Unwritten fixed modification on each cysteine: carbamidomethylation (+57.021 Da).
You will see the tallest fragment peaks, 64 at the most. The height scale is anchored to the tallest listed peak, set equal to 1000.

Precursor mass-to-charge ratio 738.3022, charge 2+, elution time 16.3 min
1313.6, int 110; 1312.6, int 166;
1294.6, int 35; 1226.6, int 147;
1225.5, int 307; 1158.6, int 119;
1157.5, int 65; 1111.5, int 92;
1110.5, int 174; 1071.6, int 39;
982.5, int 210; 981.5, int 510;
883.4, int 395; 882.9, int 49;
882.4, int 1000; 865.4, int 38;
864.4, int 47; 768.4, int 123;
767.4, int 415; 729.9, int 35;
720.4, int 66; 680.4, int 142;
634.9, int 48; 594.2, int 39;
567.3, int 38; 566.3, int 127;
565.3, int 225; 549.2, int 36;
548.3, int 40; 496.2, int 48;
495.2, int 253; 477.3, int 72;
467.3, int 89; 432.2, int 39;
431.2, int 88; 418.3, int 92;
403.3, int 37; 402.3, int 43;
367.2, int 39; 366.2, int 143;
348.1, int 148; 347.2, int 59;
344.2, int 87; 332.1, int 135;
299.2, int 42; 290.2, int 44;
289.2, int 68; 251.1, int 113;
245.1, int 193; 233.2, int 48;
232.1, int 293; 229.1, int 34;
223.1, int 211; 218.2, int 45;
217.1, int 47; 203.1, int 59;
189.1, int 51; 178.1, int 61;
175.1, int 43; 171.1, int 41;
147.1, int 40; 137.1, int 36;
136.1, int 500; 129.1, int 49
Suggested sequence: YSDEVDSDFADGR
Assignment confidence: 99%
Next best: none in contention
Modifications: none
Theoretical neutral mass: 1474.5848 Da
Intensity explained: 64%
Bond coverage: 12 of 12
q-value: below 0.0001
From protein: DSBA oxidoreductase (Nmar_1670, A9A1Q1)
Position in protein: 184-196
Species: Nitrosopumilus maritimus
Order taken from the database: none
Marked peaks:
m/z 882.4: y8
m/z 981.5: y9
m/z 767.4: y7
m/z 1225.5: y11
m/z 232.1: y2
m/z 495.2: b4
m/z 565.3: y5
m/z 223.1: a2
m/z 982.5: y9 M+1
m/z 1110.5: y10
m/z 1312.6: y12
m/z 348.1: b3-H2O
m/z 1226.6: y11 M+1
m/z 366.2: b3
m/z 680.4: y6
m/z 768.4: y7 M+1
m/z 251.1: b2
m/z 1313.6: y12 M+1
m/z 418.3: y4
m/z 467.3: a4
m/z 477.3: b4-H2O
m/z 347.2: y3
m/z 496.2: b4 M+1
m/z 864.4: y8-H2O
m/z 175.1: y1
m/z 548.3: y5-NH3
m/z 594.2: b5
m/z 367.2: b3 M+1
m/z 1294.6: y12-H2O

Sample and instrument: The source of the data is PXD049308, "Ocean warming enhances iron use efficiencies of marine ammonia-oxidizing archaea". Species sampled: Nitrosopumilus maritimus SCM1. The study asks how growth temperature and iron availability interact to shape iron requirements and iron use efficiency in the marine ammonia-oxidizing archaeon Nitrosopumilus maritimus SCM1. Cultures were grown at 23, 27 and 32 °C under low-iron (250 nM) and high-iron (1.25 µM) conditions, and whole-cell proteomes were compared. Conditions of this sample: strain: SCM1; material: whole cells; medium: trace metal clean medium with 1 mM ammonia. Cleaved with trypsin. The experiment used Orbitrap Fusion as its mass spectrometer. Fragment tolerance: 0.5 m/z.